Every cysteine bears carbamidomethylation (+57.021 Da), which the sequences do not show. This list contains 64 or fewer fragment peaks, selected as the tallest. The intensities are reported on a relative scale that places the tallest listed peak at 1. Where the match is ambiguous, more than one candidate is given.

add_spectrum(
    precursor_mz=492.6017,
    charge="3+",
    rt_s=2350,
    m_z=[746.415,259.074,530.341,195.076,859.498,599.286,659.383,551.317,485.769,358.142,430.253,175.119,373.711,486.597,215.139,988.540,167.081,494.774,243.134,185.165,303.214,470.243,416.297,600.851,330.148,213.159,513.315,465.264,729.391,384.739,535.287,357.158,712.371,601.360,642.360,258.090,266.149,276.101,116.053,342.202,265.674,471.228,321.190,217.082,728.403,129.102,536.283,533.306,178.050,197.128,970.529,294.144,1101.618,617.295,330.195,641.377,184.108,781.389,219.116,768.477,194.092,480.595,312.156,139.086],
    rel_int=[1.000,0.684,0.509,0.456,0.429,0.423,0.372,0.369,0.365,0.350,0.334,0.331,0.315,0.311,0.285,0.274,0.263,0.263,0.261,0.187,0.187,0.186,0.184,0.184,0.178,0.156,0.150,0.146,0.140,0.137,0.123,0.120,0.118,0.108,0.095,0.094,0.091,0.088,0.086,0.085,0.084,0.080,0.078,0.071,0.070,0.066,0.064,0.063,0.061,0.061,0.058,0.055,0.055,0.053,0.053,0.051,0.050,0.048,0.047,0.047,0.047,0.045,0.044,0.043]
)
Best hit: QM(ox)VLELSENLKR (prob. 99%)
Molecular formula: C62H110N18O21S; Monoisotopic mass: 1474.7814 Da; Precursor mass error: +1.3 ppm; Share of listed intensity explained: 80%; Protein: CMP-N-acetylneuraminate-beta-galactosamide-alpha-2,3-sialyltransferase 1 (ST3GAL1, Q11201); Position in protein: 41-52; Organism: Homo sapiens; Residues the ladder does not order: Q1-M2
Identified fragments: y1 = 175.119 | y2 = 303.214 | y3 = 416.297 | y4 = 530.341 | y4^2+ = 265.674 | y5 = 659.383 | y5^2+ = 330.195 | y6 = 746.415 | y6^2+ = 373.711 | y7 = 859.498 | y7^2+ = 430.253 | y8 = 988.540 | y8^2+ = 494.774 | y9 = 1101.618 | y9^2+ = 551.317 | y10^2+ = 600.851 | b2 = 276.101 | b5 = 617.295 | y4-NH3 = 513.315 | y5-H2O = 641.377 | y5-NH3 = 642.360 | y5-H2O^2+ = 321.190 | y6-H2O = 728.403 | y6-NH3 = 729.391 | y8-H2O = 970.529 | y8-H2O^2+ = 485.769 | b2-H2O = 258.090 | b2-NH3 = 259.074 | b3-H2O = 357.158 | b3-NH3 = 358.142 | b4-H2O = 470.243 | b4-NH3 = 471.228 | b5-H2O = 599.286 | b6-H2O = 712.371 | precursor-H2O^3+ = 486.597 | internal-VL-CO = 185.165 | internal-VL = 213.159 | internal-LE-CO = 215.139 | internal-SE = 217.082 | internal-LE = 243.134 | internal-VLE = 342.202

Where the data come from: The sample was taken from Homo sapiens. enzyme=trypsin. Precursors were fragmented using HCD.